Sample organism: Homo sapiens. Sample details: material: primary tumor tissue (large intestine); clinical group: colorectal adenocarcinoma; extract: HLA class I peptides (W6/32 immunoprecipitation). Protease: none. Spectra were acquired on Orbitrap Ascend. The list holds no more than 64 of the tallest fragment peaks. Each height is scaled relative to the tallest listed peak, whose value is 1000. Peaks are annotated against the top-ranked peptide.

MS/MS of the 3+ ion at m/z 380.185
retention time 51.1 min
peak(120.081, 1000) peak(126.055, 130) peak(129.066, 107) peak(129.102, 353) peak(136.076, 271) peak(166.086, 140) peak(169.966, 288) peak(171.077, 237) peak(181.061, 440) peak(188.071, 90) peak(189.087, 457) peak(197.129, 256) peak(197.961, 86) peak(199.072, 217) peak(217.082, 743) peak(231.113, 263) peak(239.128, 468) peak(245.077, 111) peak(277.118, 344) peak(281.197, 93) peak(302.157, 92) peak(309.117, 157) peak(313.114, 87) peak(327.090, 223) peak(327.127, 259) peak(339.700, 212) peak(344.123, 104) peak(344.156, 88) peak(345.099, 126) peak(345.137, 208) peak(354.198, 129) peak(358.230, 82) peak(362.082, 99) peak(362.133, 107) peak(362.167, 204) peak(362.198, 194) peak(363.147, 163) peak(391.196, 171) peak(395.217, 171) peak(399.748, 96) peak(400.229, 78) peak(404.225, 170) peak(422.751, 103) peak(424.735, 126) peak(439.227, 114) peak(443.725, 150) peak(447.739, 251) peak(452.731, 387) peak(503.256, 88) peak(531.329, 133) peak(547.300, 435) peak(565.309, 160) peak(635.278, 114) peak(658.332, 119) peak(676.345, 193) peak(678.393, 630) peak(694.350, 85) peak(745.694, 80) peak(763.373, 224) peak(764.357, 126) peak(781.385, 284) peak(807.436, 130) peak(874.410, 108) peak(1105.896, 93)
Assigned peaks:
m/z 531.329: y(4)
m/z 678.393: y(5) +F
m/z 339.700: y(5)^2+
m/z 807.436: y(6) +E
m/z 404.225: y(6)^2+
m/z 447.739: y(7)^2+ +S
m/z 245.077: b(2) +DE
m/z 395.217: y(6)-H2O^2+
m/z 439.227: y(7)-NH3^2+
m/z 503.256: y(8)-H2O^2+
m/z 217.082: a(2)
m/z 400.229: int. RDK
m/z 547.300: int. FRDK
m/z 120.081: imm(F)
Ranked matches: {"DESEFRDKL": "99%"}
Modified residues: none; Chemical formula: C48H75N13O19; Intensity explained: 32%; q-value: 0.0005; Source protein: Integrin alpha-V (ITGAV, P06756); Measured neutral mass: 1137.533 Da; Residues the ladder does not order: D1-E2, R6-L9